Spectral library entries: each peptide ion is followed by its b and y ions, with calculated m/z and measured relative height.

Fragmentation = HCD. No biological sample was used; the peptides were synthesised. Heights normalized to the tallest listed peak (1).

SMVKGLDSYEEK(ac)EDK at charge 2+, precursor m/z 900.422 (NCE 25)
(147.113 0.09) [y_1] (219.080 0.29) [b_2] (262.140 0.16) [y_2] (318.148 0.19) [b_3] (391.182 0.05) [y_3] (446.243 0.05) [b_4] (503.265 0.11) [b_5] (561.288 0.12) [y_4]
(616.349 0.18) [b_6] (690.330 0.05) [y_5] (731.376 0.40) [b_7] (741.852 0.83) [y_12²⁺] (791.386 0.53) [y_13²⁺] (819.373 0.05) [y_6] (827.369 0.03) [b_14²⁺] (982.436 0.06) [y_7]
(1069.468 0.47) [y_8] (1110.514 0.05) [b_10] (1184.495 0.33) [y_9] (1239.556 0.05) [b_11] (1297.579 0.18) [y_10] (1354.601 1.00) [y_11] (1409.662 0.05) [b_12] (1482.696 0.20) [y_12]
(1538.704 0.11) [b_13] (1653.731 0.08) [b_14]

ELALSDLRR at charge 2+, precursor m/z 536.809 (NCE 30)
(175.119 0.73) [y_1] (243.134 0.51) [b_2] (280.169 0.03) [y_4²⁺] (314.171 0.43) [b_3] (323.685 0.05) [y_5²⁺] (380.227 0.21) [y_6²⁺] (415.746 0.56) [y_7²⁺] (444.304 0.53) [y_3]
(472.288 1.00) [y_8²⁺] (514.287 0.04) [b_5] (559.331 0.10) [y_4] (646.363 0.21) [y_5] (759.447 0.18) [y_6] (830.484 0.27) [y_7] (898.499 0.36) [b_8]

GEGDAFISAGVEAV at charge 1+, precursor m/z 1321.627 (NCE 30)
(187.071 0.37) [b_2] (244.093 0.62) [b_3] (318.166 0.27) [y_3] (359.120 0.71) [b_4] (430.157 0.76) [b_5] (545.293 0.26) [y_6] (577.225 1.00) [b_6] (632.325 0.40) [y_7]
(690.309 0.98) [b_7] (777.341 0.29) [b_8] (848.378 0.30) [b_9] (905.400 0.40) [b_10]

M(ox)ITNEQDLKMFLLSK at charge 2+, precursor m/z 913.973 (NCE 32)
(147.113 0.40) [y_1] (234.145 1.00) [y_2] (261.127 0.56) [b_2] (347.229 0.60) [y_3] (362.174 0.23) [b_3] (460.313 0.29) [y_4] (605.260 0.16) [b_5] (607.381 0.23) [y_5]
(738.422 0.33) [y_6] (783.913 0.32) [y_13²⁺] (848.345 0.11) [b_7] (866.517 0.20) [y_7] (979.601 0.21) [y_8] (1094.628 0.13) [y_9] (1222.686 0.18) [y_10] (1465.772 0.15) [y_12]
(1566.820 0.32) [y_13]

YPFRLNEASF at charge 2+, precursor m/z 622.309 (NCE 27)
(166.086 0.64) [y_1] (253.118 1.00) [y_2] (261.123 0.11) [b_2] (324.155 0.06) [y_3] (396.214 0.03) [b_6²⁺] (408.192 0.02) [b_3] (453.198 0.02) [y_4] (460.735 0.39) [b_7²⁺]
(496.253 0.43) [b_8²⁺] (539.769 0.32) [b_9²⁺] (540.777 0.42) [y_9²⁺] (564.293 0.08) [b_4] (567.241 0.01) [y_5] (677.377 0.06) [b_5] (791.420 0.14) [b_6] (836.426 0.06) [y_7]
(920.462 0.40) [b_7] (983.495 0.27) [y_8] (991.500 0.94) [b_8] (1078.532 0.38) [b_9] (1080.547 0.24) [y_9]

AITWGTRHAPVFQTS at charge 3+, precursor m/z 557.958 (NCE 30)
(106.050 0.44) [y_1] (185.128 0.45) [b_2] (207.098 0.57) [y_2] (286.176 0.15) [b_3] (335.156 0.01) [y_3] (393.716 0.01) [b_7²⁺] (462.246 0.17) [b_8²⁺] (472.255 0.13) [b_4]
(497.764 0.46) [b_9²⁺] (546.291 0.36) [b_10²⁺] (595.825 1.00) [b_11²⁺] (669.359 0.83) [b_12²⁺] (733.389 0.77) [b_13²⁺] (744.373 0.10) [y_13²⁺] (783.912 0.06) [b_14²⁺] (786.426 0.07) [b_7]
(886.442 0.02) [y_8] (923.485 0.09) [b_8] (994.522 0.32) [b_9] (1190.643 0.03) [b_11] (1337.711 0.05) [b_12]

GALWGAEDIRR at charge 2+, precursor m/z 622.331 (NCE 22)
(175.119 0.36) [y_1] (242.150 0.20) [b_3] (408.720 0.05) [y_7²⁺] (428.229 0.19) [b_4] (444.304 1.00) [y_3] (501.759 0.32) [y_8²⁺] (556.288 0.15) [b_6] (558.301 0.27) [y_9²⁺]
(559.331 0.26) [y_4] (685.330 0.15) [b_7] (800.357 0.55) [b_8] (816.432 0.19) [y_7] (1002.512 0.07) [y_8] (1069.542 0.31) [b_10]

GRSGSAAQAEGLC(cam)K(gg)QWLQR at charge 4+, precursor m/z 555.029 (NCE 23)
(175.119 0.08) [y_1] (258.630 0.05) [b_6²⁺] (294.148 0.36) [b_7²⁺] (301.674 0.02) [y_4²⁺] (303.178 0.13) [y_2] (358.183 0.38) [b_4] (393.696 0.22) [b_9²⁺] (416.262 0.20) [y_3]
(445.215 0.04) [b_5] (458.218 0.07) [b_10²⁺] (477.910 0.02) [y_10³⁺] (486.772 0.04) [y_6²⁺] (501.589 0.05) [y_11³⁺] (516.253 0.53) [b_6] (539.258 0.02) [b_15³⁺] (543.270 0.03) [b_12²⁺]
(544.275 0.06) [y_12³⁺] (566.788 0.16) [y_7²⁺] (567.955 0.03) [y_13³⁺] (587.290 0.58) [b_7] (601.285 0.01) [b_16³⁺] (602.341 0.25) [y_4] (623.330 0.09) [y_8²⁺] (651.840 0.65) [y_9²⁺]
(715.348 0.28) [b_8] (716.362 0.55) [y_10²⁺] (730.399 0.12) [y_5] (744.355 0.04) [b_14²⁺] (751.880 1.00) [y_11²⁺] (786.385 0.09) [b_9] (808.384 0.18) [b_15²⁺] (815.910 0.17) [y_12²⁺]
(851.428 0.02) [y_13²⁺] (901.424 0.04) [b_16²⁺] (972.537 0.05) [y_6] (1132.568 0.04) [y_7]

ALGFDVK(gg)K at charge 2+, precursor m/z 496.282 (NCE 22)
(147.113 0.03) [y_1] (185.128 0.32) [b_2] (242.150 0.08) [b_3] (375.711 0.01) [y_5²⁺] (389.218 0.01) [b_4] (389.251 0.03) [y_2] (404.222 0.14) [y_6²⁺] (460.764 0.15) [y_7²⁺]
(488.319 0.05) [y_3] (504.245 0.03) [b_5] (603.346 0.18) [y_4] (750.414 0.10) [y_5] (807.436 1.00) [y_6] (845.452 0.04) [b_7] (920.520 0.01) [y_7]

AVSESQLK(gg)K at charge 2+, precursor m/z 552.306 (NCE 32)
(147.113 0.11) [y_1] (171.113 0.37) [b_2] (258.145 0.08) [b_3] (359.216 0.02) [y_5²⁺] (387.187 0.02) [b_4] (389.251 0.24) [y_2] (467.254 0.12) [y_7²⁺] (502.335 0.16) [y_3]
(516.788 0.03) [y_8²⁺] (630.393 0.07) [y_4] (717.425 0.44) [y_5] (846.468 0.14) [y_6] (933.500 1.00) [y_7] (957.500 0.02) [b_8]

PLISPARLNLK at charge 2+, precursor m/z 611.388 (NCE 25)
(147.113 0.19) [y_1] (211.144 0.87) [b_2] (260.197 0.04) [y_2] (324.228 0.42) [b_3] (411.260 0.23) [b_4] (481.793 0.07) [b_9²⁺] (506.319 0.40) [y_9²⁺] (538.335 0.08) [b_10²⁺]
(562.861 0.19) [y_10²⁺] (811.515 0.71) [y_7] (898.547 1.00) [y_8] (1011.631 0.76) [y_9] (1075.662 0.19) [b_10] (1124.715 0.08) [y_10]